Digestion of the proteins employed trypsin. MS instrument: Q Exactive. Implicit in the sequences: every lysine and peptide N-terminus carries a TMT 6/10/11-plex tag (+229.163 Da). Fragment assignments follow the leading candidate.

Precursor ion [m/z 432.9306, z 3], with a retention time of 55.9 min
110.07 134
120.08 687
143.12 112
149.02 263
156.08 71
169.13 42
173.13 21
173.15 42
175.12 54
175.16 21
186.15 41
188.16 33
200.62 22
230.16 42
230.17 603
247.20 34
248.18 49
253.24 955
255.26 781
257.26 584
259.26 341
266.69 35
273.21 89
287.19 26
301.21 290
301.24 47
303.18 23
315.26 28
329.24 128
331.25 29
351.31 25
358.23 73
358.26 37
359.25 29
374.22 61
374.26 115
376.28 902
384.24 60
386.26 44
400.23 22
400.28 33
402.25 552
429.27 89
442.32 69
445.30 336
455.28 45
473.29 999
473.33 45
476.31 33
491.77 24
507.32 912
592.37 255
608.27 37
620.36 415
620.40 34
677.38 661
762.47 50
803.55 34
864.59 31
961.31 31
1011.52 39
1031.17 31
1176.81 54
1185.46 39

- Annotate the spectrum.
  376.28: y1 +K, 507.32: y2 +M, 620.40: y3 +L, 301.21: b1 +A, 402.25: b2 +T, 473.29: b3 +A, 620.36: b4 +F, 677.38: b5 +G, 358.26: y1-H2O, 359.25: y1-NH3, 384.24: b2-H2O, 455.28: b3-H2O, 273.21: a1, 374.26: a2, 445.30: a3, 592.37: a4, 120.08: imm(F), 230.17: whole tag

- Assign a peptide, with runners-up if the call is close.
  1. ATAFGLMK, probability 99%

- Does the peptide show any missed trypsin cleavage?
  Zero missed sites.

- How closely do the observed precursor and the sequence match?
  The m/z should be 432.9299 in theory, so the error is +1.7 ppm.